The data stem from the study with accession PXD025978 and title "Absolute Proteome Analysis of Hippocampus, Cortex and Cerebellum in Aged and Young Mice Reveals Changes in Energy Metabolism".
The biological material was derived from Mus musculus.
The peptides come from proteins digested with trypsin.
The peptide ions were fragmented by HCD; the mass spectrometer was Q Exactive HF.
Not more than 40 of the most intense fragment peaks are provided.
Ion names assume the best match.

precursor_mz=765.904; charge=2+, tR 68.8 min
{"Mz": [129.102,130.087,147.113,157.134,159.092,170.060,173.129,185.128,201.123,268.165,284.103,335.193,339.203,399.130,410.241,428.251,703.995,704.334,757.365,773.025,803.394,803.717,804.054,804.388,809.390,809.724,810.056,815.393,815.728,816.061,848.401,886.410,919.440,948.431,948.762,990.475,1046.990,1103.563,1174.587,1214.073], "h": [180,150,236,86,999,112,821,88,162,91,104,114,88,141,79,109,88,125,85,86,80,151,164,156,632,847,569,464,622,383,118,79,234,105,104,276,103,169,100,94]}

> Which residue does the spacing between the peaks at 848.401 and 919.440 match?
Difference 71.039, in line with alanine (A) (residue mass 71.037).

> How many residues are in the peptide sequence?
A total of 15 residues.

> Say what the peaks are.
y1-H2O 129.102 | y1-NH3 130.087 | y1 147.113 | a2 157.134 | b2 185.128 | b3-H2O 268.165 | b4-H2O 339.203 | b5-H2O 410.241 | b5 428.251 | y7 848.401 | y8 919.440 | y9 990.475 | y10 1103.563 | y11 1174.587

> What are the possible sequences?
ALTAALAAEDEQLSK (near certain, 99%)

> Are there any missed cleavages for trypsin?
No missed cleavages.

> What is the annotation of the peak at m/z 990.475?
At m/z 990.475: y9, corresponding to the last 9 residues (AAEDEQLSK), charge 1+.